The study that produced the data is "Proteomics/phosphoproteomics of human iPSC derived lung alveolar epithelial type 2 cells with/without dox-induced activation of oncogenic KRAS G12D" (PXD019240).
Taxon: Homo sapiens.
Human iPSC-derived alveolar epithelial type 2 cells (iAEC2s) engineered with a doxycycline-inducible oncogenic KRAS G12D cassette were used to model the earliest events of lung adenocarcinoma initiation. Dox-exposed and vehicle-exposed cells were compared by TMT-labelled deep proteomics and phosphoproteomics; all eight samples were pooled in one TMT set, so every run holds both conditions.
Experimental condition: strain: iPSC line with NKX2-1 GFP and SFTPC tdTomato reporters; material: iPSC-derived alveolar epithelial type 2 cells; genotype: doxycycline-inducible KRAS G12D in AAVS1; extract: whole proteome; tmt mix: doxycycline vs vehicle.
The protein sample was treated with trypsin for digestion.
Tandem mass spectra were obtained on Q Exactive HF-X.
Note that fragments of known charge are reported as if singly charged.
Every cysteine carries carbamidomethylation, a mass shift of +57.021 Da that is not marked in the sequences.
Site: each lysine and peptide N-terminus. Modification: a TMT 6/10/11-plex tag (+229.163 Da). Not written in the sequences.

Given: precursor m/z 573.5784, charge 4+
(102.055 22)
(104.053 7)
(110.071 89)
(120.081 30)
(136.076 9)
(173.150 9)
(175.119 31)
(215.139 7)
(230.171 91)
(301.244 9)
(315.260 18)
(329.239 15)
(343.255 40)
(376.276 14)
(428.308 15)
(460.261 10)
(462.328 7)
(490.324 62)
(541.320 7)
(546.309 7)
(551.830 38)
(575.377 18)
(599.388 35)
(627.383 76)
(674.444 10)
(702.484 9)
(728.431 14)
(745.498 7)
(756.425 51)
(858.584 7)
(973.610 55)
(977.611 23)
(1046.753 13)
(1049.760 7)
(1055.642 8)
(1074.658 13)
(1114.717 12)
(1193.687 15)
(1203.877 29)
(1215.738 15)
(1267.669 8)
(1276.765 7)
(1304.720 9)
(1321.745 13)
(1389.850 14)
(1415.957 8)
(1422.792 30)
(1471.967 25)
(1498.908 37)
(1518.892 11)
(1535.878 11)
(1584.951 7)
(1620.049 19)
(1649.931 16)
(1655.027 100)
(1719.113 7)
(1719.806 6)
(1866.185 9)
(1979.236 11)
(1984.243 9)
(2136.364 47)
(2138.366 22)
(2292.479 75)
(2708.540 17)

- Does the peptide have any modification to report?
  Nope.

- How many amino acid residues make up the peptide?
  The peptide has 15 residues.

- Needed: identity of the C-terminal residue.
  Arginine (R).

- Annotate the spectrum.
  102.055	immonium E
110.071	immonium H
120.081	immonium F
175.119	y1
230.171	intact tag
315.260	a1
343.255	b1
462.328	a2
490.324	b2
599.388	a3
627.383	b3
728.431	a4
756.425	b4
977.611	y6
1193.687	y8
1304.720	y9-NH3
1321.745	y9
1422.792	y10
1535.878	y11

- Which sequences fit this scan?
  1. IFHELTQTDKALFNR | near certain

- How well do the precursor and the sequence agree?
  The m/z calculates to 573.5783, so the error is +0.2 ppm.

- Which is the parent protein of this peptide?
  C-1-tetrahydrofolate synthase, cytoplasmic (MTHFD1, P11586), residues 464 to 478.